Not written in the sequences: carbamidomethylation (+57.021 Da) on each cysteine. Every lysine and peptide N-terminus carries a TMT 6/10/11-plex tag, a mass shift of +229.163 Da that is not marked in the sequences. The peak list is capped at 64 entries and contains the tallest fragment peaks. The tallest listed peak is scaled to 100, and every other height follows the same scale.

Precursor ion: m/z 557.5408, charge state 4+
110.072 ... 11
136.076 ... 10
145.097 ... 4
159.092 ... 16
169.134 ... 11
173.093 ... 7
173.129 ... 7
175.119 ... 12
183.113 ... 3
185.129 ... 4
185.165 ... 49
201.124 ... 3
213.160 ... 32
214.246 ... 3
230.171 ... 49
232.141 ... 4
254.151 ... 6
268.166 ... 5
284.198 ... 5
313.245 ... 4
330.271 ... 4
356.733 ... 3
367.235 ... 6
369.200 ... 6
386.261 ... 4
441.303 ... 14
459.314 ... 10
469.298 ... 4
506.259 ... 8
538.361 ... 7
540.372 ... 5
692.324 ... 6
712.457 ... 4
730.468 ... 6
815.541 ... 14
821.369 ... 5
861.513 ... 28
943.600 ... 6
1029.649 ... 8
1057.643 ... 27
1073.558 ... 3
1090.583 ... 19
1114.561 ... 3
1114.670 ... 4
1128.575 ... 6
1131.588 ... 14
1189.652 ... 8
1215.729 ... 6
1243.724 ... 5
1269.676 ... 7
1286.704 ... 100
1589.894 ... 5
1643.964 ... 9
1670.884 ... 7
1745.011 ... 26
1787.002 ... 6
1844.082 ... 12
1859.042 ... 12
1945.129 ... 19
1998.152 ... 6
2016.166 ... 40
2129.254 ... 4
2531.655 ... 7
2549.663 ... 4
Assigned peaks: 175.119 = y1 | 232.141 = y2 | 369.200 = y3 | 506.259 = y4 | 692.324 = y6 | 821.369 = y7 | 815.541 = b3 | 943.600 = b4 | 1057.643 = b5 | 1243.724 = b6 | 1029.649 = a5 | 1215.729 = a6 | 110.072 = immonium H | 136.076 = immonium Y | 159.092 = immonium W | 230.171 = tag ion
Top candidate: KIDQNWYEGEHHGR
Conf.: almost certain
PTMs: only the fixed ones | Formula: C93[13C]8H149N27[15N]2O28 | Calculated mass: 2226.1336 Da | Error: +0.2 ppm | Share of listed intensity explained: 26% | Bond coverage: 10 of 13 | Protein match: Sorbin and SH3 domain-containing protein 2 (SORBS2, O94875) | Location: 895-908

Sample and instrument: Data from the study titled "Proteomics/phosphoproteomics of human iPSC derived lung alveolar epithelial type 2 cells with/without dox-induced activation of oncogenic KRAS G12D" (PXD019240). The sample derives from Homo sapiens. Experimental condition: strain: iPSC line with NKX2-1 GFP and SFTPC tdTomato reporters; material: iPSC-derived alveolar epithelial type 2 cells; genotype: doxycycline-inducible KRAS G12D in AAVS1; extract: whole proteome; tmt mix: doxycycline vs vehicle. The digesting enzyme was trypsin. Acquired on Q Exactive HF-X. Fragment m/z values are singly charged equivalents where a charge could be assigned, and as recorded otherwise.